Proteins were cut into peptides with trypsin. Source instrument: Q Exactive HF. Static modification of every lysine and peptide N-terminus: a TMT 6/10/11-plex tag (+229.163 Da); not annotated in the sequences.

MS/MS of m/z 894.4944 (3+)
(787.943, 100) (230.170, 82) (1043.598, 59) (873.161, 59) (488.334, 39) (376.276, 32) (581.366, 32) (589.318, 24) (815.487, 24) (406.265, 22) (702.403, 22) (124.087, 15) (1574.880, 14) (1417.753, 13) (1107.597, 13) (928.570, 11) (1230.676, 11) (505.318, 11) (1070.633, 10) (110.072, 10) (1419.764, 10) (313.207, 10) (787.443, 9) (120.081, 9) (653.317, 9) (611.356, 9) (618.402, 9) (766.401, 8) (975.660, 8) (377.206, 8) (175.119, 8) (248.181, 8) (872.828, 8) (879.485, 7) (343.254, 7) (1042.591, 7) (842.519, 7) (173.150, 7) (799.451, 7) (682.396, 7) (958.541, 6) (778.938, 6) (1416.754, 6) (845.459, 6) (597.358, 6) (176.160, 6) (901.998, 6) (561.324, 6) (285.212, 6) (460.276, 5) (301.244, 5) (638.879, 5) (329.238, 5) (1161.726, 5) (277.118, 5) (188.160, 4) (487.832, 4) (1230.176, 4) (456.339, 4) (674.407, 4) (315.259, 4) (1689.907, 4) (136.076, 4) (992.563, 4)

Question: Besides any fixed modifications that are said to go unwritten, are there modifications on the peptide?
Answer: Yes. The peptide carries the following: oxidation on M1.

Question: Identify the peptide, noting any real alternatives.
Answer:
  M[Oxidation]FEILLDPNSDADKLEK (confidence 0.99)

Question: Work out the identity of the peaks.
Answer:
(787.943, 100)[y10++] (230.170, 82)[cleaved tag] (1043.598, 59)[b7-CH4SO] (873.161, 59)[precursor-CH4SO+++] (488.334, 39)[y4++] (376.276, 32)[y1] (581.366, 32)[y6++] (589.318, 24)[b3-CH4SO] (815.487, 24)[b5-CH4SO] (406.265, 22)[n/a] (702.403, 22)[b4-CH4SO] (124.087, 15)[n/a] (1574.880, 14)[y10] (1417.753, 13)[n/a] (1107.597, 13)[b7] (928.570, 11)[b6-CH4SO] (1230.676, 11)[n/a] (505.318, 11)[y2] (1070.633, 10)[n/a] (110.072, 10)[n/a] (1419.764, 10)[n/a] (313.207, 10)[n/a] (787.443, 9)[n/a] (120.081, 9)[F immonium] (653.317, 9)[b3] (611.356, 9)[n/a] (618.402, 9)[y3] (766.401, 8)[b4] (975.660, 8)[y4] (377.206, 8)[b1] (175.119, 8)[n/a] (248.181, 8)[n/a] (872.828, 8)[n/a] (879.485, 7)[b5] (343.254, 7)[n/a] (1042.591, 7)[n/a] (842.519, 7)[n/a] (173.150, 7)[n/a] (799.451, 7)[n/a] (682.396, 7)[y8++] (958.541, 6)[y13++] (778.938, 6)[y10-H2O++] (1416.754, 6)[n/a] (845.459, 6)[y11++] (597.358, 6)[n/a] (176.160, 6)[n/a] (901.998, 6)[y12++] (561.324, 6)[n/a] (285.212, 6)[n/a] (460.276, 5)[b2-CH4SO] (301.244, 5)[n/a] (638.879, 5)[y7++] (329.238, 5)[n/a] (1161.726, 5)[y6] (277.118, 5)[n/a] (188.160, 4)[n/a] (487.832, 4)[n/a] (1230.176, 4)[n/a] (456.339, 4)[n/a] (674.407, 4)[n/a] (315.259, 4)[n/a] (1689.907, 4)[y11] (136.076, 4)[n/a] (992.563, 4)[b6]

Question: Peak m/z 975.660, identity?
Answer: Peak m/z 975.660 -> y4: the last 4 residues (KLEK), charge 1+.